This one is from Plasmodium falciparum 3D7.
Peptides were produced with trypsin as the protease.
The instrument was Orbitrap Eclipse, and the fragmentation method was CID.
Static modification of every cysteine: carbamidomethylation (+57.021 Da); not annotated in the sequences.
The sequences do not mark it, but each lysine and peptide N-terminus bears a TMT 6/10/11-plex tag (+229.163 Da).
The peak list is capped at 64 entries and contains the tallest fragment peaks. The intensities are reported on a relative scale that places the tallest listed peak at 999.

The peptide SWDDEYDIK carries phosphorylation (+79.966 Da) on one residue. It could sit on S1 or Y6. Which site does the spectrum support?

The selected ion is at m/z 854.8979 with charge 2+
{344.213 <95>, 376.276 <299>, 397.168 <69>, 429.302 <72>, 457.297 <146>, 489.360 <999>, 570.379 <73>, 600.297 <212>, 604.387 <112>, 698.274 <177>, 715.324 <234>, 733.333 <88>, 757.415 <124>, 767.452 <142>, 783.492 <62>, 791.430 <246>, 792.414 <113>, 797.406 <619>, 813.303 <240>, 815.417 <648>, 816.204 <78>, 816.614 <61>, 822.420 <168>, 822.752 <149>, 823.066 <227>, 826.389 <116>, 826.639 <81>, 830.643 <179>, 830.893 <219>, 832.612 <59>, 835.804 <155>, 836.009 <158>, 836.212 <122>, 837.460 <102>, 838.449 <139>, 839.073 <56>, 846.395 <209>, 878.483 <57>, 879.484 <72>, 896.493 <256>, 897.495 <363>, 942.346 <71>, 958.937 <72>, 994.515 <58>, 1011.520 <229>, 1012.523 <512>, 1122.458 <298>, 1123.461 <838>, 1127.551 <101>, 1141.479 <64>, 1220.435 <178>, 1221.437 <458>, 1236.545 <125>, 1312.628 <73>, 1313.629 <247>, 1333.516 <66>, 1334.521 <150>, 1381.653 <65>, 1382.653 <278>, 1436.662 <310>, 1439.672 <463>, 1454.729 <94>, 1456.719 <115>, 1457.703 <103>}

Fits S1, not Y6: b4 at 813.303, y5 at 896.493 and y6 at 1011.520. Assigned site S1: S(+79.97)WDDEYDIK.

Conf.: 0.99
Peaks accounted for: 489.360 (y2), 376.276 (y1), 1122.458 (b7-H3PO4), 896.493 (y5), 813.303 (b4), 715.324 (b4-H3PO4), 1011.520 (y6), 600.297 (b3-H3PO4), 1220.435 (b7), 698.274 (b3), 767.452 (y4), 604.387 (y3), 1312.628 (y8), 942.346 (b5), 397.168 (b1), 1333.516 (b8), 878.483 (y5-H2O)